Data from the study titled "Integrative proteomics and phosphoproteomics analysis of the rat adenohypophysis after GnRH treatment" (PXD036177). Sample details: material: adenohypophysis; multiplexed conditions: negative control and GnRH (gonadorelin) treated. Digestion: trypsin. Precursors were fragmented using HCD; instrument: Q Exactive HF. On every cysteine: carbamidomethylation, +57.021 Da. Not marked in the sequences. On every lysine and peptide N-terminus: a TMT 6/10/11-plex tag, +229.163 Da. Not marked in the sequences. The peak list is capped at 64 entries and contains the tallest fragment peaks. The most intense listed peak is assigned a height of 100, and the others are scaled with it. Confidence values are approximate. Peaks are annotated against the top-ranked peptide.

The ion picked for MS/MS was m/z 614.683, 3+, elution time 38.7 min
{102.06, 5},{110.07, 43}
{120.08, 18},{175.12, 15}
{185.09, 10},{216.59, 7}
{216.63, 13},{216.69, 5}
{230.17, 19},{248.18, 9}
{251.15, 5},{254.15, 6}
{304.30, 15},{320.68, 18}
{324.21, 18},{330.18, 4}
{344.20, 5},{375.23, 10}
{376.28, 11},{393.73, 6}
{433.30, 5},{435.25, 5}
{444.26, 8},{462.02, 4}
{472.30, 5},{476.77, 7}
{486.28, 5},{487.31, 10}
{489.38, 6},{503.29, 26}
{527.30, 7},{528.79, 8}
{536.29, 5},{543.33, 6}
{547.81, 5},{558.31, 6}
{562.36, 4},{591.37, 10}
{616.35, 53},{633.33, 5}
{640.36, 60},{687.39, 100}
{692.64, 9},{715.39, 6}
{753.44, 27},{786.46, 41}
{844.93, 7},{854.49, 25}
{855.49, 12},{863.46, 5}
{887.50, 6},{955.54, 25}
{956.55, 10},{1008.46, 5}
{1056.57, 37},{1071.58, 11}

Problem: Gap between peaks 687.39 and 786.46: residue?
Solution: Peak-to-peak difference 99.07; matches valine (V), residue mass 99.07.

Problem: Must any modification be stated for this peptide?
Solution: No reportable modification.

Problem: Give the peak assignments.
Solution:
- 175.12: y(1) +R
- 375.23: y(3) +VT
- 503.29: y(4) +Q
- 640.36: y(5) +H
- 320.68: y(5)^2
- 753.44: y(6) +L
- 854.49: y(7) +T
- 955.54: y(8) +T
- 1056.57: y(9) +T
- 528.79: y(9)^2
- 487.31: b(3) +VSA
- 616.35: b(4) +E
- 687.39: b(5) +A
- 786.46: b(6) +V
- 887.50: b(7) +T
- 486.28: y(4)-NH3
- 1071.58: b(9)-H2O
- 251.15: internal LH
- 102.06: immonium E
- 110.07: immonium H
- 230.17: whole tag

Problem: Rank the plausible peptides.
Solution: VSAEAVTTTLHQVTR
Probability correct: 0.99

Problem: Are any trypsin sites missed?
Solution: No, none.

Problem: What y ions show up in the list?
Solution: y1, y3, y4, y5, y6, y7, y8 and y9.

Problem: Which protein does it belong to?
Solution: Anaphase-promoting complex subunit 2 (Anapc2, F7EWF8), residues 270 to 284.